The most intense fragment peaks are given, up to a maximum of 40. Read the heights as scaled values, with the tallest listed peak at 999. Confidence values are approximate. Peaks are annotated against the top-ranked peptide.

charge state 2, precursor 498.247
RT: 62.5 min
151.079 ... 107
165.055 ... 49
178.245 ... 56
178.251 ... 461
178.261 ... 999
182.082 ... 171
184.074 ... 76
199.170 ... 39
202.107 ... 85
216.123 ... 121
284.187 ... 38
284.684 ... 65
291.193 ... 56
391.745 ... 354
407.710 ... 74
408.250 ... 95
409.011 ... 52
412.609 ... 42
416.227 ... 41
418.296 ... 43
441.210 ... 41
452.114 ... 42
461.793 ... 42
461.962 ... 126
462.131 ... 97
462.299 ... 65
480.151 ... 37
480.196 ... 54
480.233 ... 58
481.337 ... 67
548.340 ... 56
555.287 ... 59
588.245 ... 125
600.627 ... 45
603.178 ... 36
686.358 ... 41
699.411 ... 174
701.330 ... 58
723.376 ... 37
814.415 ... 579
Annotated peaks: y1+ (182.082), y3+ (408.250), y4+ (555.287), y6+ (723.376), b5+ (441.210), b6+ (588.245), b7+ (701.330), b8+ (814.415)
Sequence: ASNPAM(ox)LLY
Estimated probability: 99%
Lower-ranked matches: none found
Modified residues: oxidation on M6; Calculated mass: 994.4794 Da; Share of listed intensity explained: 24%; Cleavages seen: 5 of 8; Protein match: Cysteine-rich protein 2-binding protein (KAT14, Q9H8E8); Location: 738-746; Organism: Homo sapiens; Stretches of unproven order: A1-N3, P4-A5

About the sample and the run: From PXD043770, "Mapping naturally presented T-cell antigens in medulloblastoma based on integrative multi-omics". In terms of species, the sample is from Homo sapiens. The peptides were analyzed without enzymatic digestion. These are CID spectra acquired on Orbitrap Fusion Lumos.